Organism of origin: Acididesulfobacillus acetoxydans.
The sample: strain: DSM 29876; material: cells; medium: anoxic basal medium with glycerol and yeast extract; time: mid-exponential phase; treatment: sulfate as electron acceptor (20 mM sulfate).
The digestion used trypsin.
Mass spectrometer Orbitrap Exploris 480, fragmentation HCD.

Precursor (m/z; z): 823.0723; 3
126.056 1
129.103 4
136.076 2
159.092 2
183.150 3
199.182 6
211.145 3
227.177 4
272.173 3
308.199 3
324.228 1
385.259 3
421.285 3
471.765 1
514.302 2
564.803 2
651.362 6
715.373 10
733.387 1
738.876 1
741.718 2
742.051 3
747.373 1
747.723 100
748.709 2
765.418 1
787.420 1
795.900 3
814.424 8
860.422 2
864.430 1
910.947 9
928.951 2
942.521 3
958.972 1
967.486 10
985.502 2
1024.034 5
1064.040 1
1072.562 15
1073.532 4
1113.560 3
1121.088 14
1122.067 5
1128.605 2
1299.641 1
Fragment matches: 159.092: Imm-W
Best hit: M[Oxidation]DNNNELWQVRLDKIEMFR (35%); MDNNNELWQVRLDKIEM[Oxidation]FR (25%); HGDTVSDLALQEYAYAPPFSSAK (10%); something unlisted (30%)
Observed mass: 2466.195 Da
Likely also present: LLPPIITENYGQWKYHEIPR, charge 3, m/z 823.11; its peaks: 227.177: b2 | 272.173: y2 | 324.228: b3 | 385.259: y3 | 514.302: y4 | 651.362: y5 | 814.424: y6 | 942.521: y7